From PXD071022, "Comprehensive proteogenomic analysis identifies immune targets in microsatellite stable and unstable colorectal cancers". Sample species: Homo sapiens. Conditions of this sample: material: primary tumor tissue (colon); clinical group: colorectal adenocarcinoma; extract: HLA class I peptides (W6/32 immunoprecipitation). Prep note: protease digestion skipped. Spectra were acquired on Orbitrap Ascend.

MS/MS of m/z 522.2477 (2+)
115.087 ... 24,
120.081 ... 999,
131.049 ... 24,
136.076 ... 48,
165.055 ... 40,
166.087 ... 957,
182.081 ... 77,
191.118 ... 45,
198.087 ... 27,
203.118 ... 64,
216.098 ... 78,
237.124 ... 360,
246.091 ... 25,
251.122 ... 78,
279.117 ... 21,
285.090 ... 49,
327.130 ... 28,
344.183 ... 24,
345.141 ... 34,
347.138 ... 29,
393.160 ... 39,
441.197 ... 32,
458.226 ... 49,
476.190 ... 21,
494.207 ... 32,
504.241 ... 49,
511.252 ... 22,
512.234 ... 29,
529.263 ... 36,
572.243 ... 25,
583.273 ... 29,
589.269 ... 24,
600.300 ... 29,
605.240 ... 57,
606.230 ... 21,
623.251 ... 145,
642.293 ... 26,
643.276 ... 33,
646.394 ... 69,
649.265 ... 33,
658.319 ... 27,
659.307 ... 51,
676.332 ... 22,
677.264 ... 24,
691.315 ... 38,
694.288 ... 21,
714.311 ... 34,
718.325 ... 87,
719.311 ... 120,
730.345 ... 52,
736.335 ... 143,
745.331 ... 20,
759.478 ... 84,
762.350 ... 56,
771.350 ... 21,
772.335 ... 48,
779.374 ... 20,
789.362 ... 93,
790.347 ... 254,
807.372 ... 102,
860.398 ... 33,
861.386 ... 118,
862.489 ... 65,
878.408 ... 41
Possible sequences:
  FMNTELAAF (confident)
Elemental formula: C48H70N10O14S
Theoretical neutral mass: 1042.4794 Da
Backbone bonds with an ion: 7 of 8
Source protein: Protein S100-A11 (S100A11, P31949)
Protein positions: 42-50
Species: Homo sapiens
Neutral mass: 1042.481 Da
Matched peaks: imm(F) = 120.081 | y1 = 166.087 | int NT-18 = 198.087 | int NT = 216.098 | y2 = 237.124 | int MN = 246.091 | a2 = 251.122 | b2 = 279.117 | int NTE-18 = 327.130 | int TEL = 344.183 | int NTE = 345.141 | int MNT = 347.138 | b3 = 393.160 | int NTEL = 458.226 | b4 = 494.207 | b5-18 = 605.240 | b5 = 623.251 | b6-18 = 718.325 | b6-17 = 719.311 | b6 = 736.335 | a7 = 779.374 | b7-18 = 789.362 | b7-17 = 790.347 | b7 = 807.372 | b8-18 = 860.398 | b8-17 = 861.386 | b8 = 878.408